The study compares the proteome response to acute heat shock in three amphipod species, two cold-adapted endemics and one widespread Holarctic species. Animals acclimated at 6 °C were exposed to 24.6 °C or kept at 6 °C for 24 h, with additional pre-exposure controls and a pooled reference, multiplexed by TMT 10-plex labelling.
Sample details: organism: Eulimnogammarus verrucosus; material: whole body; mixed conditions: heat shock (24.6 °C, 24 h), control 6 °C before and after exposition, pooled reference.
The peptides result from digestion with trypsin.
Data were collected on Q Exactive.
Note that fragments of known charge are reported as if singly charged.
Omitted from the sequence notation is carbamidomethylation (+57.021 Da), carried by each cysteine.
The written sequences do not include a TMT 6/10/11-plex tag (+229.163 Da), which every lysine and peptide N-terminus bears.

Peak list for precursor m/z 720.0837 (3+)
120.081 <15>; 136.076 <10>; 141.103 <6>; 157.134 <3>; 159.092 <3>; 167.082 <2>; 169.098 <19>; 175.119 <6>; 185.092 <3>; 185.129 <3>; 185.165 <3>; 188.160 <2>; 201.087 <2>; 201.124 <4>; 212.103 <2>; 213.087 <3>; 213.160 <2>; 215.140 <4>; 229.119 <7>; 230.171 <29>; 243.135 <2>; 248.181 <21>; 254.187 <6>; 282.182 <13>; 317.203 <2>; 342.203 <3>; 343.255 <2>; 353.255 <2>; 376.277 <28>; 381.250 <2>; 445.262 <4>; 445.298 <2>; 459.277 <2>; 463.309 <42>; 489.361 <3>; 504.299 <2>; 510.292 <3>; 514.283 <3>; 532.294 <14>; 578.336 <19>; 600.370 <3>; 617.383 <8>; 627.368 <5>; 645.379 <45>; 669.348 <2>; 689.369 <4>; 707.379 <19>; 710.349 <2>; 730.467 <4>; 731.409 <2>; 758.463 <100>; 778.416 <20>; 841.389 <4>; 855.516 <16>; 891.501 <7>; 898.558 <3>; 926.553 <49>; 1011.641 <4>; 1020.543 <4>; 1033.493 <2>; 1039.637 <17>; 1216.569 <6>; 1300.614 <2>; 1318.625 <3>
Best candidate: SQSLLPAIVELAEDSK
Reliability: 99%
Modifications: only the fixed ones; Molecular formula: C90[13C]8H166N20[15N]2O31; Calculated mass: 2157.2298 Da; Precursor error: -0.3 ppm; Cleavages seen: 15 of 15; Peptide ends: one end was not made by the enzyme; Order not fixed by the main ion series: none
Ions assigned:
* 141.103 = internal-PA-CO
* 157.134 = internal-AI-CO
* 169.098 = internal-PA
* 185.129 = internal-AI
* 185.165 = internal-IV-CO
* 201.087 = internal-AE
* 201.124 = internal-SL
* 213.160 = internal-IV
* 215.140 = internal-EL-CO
* 229.119 = internal-VE
* 230.171 = tag ion
* 243.135 = internal-EL
* 282.182 = internal-LPA
* 317.203 = b1
* 342.203 = internal-IVE
* 376.277 = y1
* 381.250 = internal-PAIV
* 445.262 = b2
* 445.298 = y2-H2O
* 463.309 = y2
* 504.299 = a3
* 510.292 = internal-PAIVE
* 514.283 = b3-H2O
* 532.294 = b3
* 578.336 = y3
* 617.383 = a4
* 627.368 = b4-H2O
* 645.379 = b4
* 689.369 = y4-H2O
* 707.379 = y4
* 730.467 = a5
* 758.463 = b5
* 778.416 = y5
* 855.516 = b6
* 891.501 = y6
* 898.558 = a7
* 926.553 = b7
* 1011.641 = a8
* 1020.543 = y7
* 1039.637 = b8